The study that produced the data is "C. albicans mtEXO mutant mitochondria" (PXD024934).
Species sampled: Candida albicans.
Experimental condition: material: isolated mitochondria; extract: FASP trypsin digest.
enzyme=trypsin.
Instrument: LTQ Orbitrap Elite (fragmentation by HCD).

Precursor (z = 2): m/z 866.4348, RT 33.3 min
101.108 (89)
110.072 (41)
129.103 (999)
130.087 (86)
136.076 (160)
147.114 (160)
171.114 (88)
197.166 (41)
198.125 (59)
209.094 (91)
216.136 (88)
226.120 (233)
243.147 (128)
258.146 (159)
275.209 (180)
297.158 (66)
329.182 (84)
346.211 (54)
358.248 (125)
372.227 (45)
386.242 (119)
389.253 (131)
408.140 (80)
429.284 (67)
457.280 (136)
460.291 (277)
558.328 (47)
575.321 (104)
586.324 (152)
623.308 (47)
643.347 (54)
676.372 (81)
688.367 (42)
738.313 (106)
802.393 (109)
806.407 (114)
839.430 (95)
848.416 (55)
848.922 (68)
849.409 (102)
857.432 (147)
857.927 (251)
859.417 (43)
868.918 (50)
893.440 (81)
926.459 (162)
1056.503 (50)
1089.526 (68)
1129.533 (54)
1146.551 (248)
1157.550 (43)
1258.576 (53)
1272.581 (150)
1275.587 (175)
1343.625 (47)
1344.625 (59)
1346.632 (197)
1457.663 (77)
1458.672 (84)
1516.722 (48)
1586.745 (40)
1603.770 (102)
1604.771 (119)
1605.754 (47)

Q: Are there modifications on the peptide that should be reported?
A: The answer is no.

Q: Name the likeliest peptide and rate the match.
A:
#1 KSGLAEGYSYTDANKK, 0.99

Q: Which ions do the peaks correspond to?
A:
* 129.103 = y1-H2O
* 460.291 = y4
* 857.927 = precursor-NH3^2
* 1146.551 = y10
* 1346.632 = y12
* 275.209 = y2
* 1275.587 = y11
* 926.459 = y8
* 136.076 = immonium Y
* 147.114 = y1
* 258.146 = internal SGL
* 586.324 = b6
* 1272.581 = b12
* 857.432 = precursor-H2O^2
* 457.280 = b5
* 389.253 = y3
* 243.147 = internal NK
* 358.248 = a4
* 1604.771 = y15 iso1
* 386.242 = b4
* 806.407 = b8
* 802.393 = y15^2
* 575.321 = y5
* 1603.770 = y15
* 839.430 = y7
* 101.108 = a1
* 171.114 = internal GL
* 216.136 = b2
* 130.087 = y1-NH3
* 329.182 = internal SGLA
* 1458.672 = b14 iso1
* 893.440 = b9
* 676.372 = y6
* 1457.663 = b14
* 1089.526 = y9
* 429.284 = a5
* 198.125 = b2-H2O
* 1344.625 = b13 iso1
* 643.347 = b7
* 1129.533 = y10-NH3
* 1258.576 = y11-NH3
* 1056.503 = b10
* 1516.722 = y14
* 558.328 = a6
* 1343.625 = b13
* 372.227 = y3-NH3
* 1157.550 = b11
* 1586.745 = y15-NH3

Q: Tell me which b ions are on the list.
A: b2, b4, b5, b6, b7, b8, b9, b10, b11, b12, b13 and b14.

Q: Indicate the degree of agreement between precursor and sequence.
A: We calculate m/z 866.4310, so the error is +4.3 ppm.

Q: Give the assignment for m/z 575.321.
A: Identity of m/z 575.321: y5 - the last 5 residues (DANKK), charge 1+.

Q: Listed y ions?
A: y1, y2, y3, y4, y5, y6, y7, y8, y9, y10, y11, y12, y14 and y15.